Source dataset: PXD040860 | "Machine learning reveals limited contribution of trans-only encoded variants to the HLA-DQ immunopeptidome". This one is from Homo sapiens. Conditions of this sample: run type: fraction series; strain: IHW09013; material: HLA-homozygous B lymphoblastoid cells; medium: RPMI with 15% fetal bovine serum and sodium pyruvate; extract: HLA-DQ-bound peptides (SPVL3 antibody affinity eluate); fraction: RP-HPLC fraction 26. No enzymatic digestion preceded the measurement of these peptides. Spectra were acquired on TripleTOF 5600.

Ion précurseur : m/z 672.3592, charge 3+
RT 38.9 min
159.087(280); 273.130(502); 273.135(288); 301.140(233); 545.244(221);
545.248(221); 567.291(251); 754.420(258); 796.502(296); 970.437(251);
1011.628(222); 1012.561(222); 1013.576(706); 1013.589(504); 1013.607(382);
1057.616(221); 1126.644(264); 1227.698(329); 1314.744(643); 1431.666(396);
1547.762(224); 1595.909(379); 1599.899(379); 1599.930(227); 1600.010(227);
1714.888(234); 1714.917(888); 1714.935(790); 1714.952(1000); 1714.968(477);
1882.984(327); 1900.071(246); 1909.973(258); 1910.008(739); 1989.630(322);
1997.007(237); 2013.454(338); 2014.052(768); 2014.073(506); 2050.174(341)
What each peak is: 273.135 a2, 301.140 b2, 1013.576 y9, 1126.644 y10, 1227.698 y11, 1314.744 y12, 1599.899 y15, 1714.935 y16, 1882.984 b17-NH3
Shortlist:
1) NWDTLASTLSKVREQLGP (90%)
Modified residues: none; Mass error: +3.7 ppm; Bond coverage: 6 of 17; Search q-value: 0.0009; Protein's organism: Bos taurus; Neutral mass: 2014.056 Da; Order taken from the database: N1-W2, T4-A6, S10-P18